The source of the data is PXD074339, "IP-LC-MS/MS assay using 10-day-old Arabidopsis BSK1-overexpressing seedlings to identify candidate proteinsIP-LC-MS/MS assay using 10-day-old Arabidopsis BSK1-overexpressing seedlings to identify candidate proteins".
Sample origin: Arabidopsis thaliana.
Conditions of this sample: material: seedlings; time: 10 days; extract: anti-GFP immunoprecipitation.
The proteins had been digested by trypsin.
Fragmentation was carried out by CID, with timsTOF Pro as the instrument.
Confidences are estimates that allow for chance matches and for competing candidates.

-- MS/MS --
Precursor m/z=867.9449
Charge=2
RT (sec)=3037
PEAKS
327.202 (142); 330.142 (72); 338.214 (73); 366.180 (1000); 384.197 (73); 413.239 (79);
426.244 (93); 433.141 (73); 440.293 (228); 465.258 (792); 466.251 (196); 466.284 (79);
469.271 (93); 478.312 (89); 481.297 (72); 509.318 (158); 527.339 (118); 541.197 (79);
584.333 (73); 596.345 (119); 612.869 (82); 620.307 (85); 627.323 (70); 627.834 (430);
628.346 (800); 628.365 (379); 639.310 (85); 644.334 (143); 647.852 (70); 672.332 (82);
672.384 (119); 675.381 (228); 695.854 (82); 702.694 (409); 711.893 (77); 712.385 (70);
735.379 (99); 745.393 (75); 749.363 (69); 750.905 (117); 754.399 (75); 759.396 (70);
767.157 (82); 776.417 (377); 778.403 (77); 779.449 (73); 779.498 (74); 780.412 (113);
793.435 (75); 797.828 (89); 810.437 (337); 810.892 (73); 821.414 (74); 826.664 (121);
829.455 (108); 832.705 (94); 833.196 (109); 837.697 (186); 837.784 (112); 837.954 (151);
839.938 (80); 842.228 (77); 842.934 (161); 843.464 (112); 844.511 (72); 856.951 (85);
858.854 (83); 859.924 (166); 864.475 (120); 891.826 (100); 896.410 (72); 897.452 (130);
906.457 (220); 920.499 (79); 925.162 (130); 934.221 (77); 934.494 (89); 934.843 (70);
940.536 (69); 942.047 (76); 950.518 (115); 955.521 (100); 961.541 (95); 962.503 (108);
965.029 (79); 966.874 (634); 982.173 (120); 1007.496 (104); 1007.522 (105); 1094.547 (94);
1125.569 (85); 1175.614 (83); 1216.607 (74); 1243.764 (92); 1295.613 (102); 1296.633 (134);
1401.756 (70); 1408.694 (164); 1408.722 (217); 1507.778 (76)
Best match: NIVLSGGSTMFPGIADR (confidence 0.99)
Elemental formula: C75H123N21O24S | Precursor mass error: -1.0 ppm | Intensity explained: 18% | Cleavages seen: 8 of 16 | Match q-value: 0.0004 | Organism: Arabidopsis thaliana | Observed mass: 1733.875 Da | Peptide ends: one end was not made by the enzyme
Matched peaks:
- y6, 628.346
- b4, 440.293
- y8, 906.457
- y14, 1408.694
- b5-H2O, 509.318
- b3, 327.202
- b9, 829.455
- y9, 1007.496
- y13, 1295.613
- y10, 1094.547
- y13-H2O²⁺, 639.310
- y14-H2O²⁺, 695.854
- y15, 1507.778
- y15-H2O²⁺, 745.393
- y15²⁺, 754.399
- b6, 584.333